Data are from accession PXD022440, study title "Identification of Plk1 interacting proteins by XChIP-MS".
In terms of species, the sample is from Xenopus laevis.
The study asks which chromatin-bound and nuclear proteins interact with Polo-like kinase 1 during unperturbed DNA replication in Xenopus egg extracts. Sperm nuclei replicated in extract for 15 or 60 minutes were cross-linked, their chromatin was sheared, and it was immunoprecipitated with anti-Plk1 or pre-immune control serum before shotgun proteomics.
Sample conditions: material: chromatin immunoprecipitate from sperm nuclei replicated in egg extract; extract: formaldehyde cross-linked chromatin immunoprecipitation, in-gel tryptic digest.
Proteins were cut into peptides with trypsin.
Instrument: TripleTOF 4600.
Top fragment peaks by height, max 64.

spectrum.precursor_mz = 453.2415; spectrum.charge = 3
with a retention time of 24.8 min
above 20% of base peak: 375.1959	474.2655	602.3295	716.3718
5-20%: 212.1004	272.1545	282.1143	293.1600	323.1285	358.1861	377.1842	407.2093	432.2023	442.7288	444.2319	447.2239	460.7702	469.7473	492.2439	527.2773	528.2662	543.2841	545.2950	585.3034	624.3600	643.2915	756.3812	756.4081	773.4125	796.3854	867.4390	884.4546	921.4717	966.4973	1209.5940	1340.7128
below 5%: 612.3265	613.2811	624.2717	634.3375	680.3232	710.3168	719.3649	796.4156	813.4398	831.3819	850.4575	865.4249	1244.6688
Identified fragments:
y3 375.20
y7^2 407.21
b8^2 442.73
y4 474.27
y9-18^2 492.24
b5-18 527.28
b5-17 528.27
b5 545.30
y5-17 585.30
y5 602.33
y6 716.37
b7 756.38
y7-17 796.39
b8 884.45
b9-17 966.50
Leading candidate: LKDTSPNQVAER (90%)
Modifications: none
Theoretical neutral mass: 1356.6997 Da
Precursor mass error: +2.2 ppm
Intensity explained: 58%
Backbone bonds with an ion: 5 of 11
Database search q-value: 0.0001
Protein match: MPN domain-containing protein (XELAEV_18022678mg, A0A974D2V8)
Position in protein: 91-102
Organism: Xenopus laevis
Observed mass: 1356.703 Da